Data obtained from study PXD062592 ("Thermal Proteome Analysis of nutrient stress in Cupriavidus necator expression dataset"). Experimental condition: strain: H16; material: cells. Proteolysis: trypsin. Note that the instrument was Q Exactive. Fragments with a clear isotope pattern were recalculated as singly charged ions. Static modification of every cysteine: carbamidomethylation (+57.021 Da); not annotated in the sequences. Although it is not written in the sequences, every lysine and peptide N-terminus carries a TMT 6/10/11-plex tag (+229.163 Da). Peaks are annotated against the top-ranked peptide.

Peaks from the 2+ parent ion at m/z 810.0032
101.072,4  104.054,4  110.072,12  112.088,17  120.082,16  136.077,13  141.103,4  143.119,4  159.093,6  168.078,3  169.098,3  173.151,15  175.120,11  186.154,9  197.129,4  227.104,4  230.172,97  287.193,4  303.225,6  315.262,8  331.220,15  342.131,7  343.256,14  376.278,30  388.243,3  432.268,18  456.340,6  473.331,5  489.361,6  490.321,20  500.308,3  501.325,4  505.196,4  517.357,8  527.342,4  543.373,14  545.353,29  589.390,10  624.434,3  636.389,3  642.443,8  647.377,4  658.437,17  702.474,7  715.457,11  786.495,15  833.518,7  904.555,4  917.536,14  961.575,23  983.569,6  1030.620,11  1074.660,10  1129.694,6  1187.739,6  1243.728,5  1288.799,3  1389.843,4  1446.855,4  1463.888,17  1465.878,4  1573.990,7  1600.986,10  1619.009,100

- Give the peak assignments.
  y1 = 376.28, y2 = 490.32, y3 = 589.39, y4 = 702.47, y5 = 833.52, y6 = 904.56, y7 = 961.58, y8 = 1074.66, y9 = 1187.74, y10 = 1288.80, b1 = 331.22, b2 = 432.27, b3 = 545.35, b4 = 658.44, b5 = 715.46, b6 = 786.50, b7 = 917.54, b8 = 1030.62, b9 = 1129.69, b10 = 1243.73, y10-NH3++ = 636.39, b3-H2O = 527.34, a1 = 303.23, a3 = 517.36, precursor = 1619.01, immonium M = 104.05, cleaved tag = 230.17

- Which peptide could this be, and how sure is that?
  TTLIGAMLVNK, probability 0.99

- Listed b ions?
  b1, b2, b3, b4, b5, b6, b7, b8, b9 and b10.

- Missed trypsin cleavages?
  None present.

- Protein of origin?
  Malic enzyme (NAD-binding) (maeA, Q0K6Z3), residues 554 to 564.